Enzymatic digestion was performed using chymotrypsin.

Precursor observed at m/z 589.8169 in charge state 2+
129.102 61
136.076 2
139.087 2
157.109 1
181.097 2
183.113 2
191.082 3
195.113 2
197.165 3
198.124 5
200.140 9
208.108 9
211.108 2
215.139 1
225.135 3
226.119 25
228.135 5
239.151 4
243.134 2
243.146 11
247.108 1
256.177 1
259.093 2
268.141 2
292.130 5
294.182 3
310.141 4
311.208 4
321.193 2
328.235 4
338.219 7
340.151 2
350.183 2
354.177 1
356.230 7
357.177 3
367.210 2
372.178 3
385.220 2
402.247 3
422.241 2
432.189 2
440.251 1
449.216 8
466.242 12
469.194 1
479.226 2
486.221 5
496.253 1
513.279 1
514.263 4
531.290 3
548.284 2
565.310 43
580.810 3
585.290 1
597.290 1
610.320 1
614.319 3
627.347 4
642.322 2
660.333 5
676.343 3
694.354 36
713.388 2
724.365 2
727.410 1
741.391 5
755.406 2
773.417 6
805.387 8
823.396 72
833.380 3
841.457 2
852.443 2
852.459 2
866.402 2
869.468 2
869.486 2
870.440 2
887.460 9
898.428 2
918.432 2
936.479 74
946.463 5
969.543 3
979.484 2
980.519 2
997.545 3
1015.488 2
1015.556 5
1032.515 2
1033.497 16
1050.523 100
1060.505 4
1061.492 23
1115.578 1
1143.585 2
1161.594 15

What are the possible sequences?
- KNIEEVRQY [90%]

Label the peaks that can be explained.
1050.523 → y_8
936.479 → y_7
823.396 → y_6
565.310 → y_4
694.354 → y_5
226.119 → b_2-NH3
1033.497 → y_8-NH3
466.242 → y_3
243.146 → b_2
200.140 → NI-CO internal
805.387 → y_6-H2O
449.216 → y_3-NH3
338.219 → b_3-H2O
356.230 → b_3
228.135 → NI internal
292.130 → y_2-H2O
486.221 → NIEE internal
328.235 → a_3
514.263 → EEVR internal
310.141 → y_2
357.177 → NIE internal
580.810 → precursor-H2O^2+
676.343 → y_5-H2O
614.319 → b_5
225.135 → b_2-H2O
372.178 → IEE internal
997.545 → b_8
713.388 → b_6
385.220 → EVR internal
259.093 → EE internal
869.486 → b_7
136.076 → imm Y
1032.515 → y_8-H2O
367.210 → EVR-H2O internal
243.134 → IE internal
852.459 → b_7-NH3
980.519 → b_8-NH3
548.284 → y_4-NH3
256.177 → VR internal
597.290 → b_5-NH3
215.139 → IE-CO internal
513.279 → EVRQ internal

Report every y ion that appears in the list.
y2, y3, y4, y5, y6, y7 and y8.

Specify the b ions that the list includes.
b2, b3, b5, b6, b7 and b8.

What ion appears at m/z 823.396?
The annotation at m/z 823.396 is y_6, which stands for the last 6 residues (EEVRQY), charge 1+.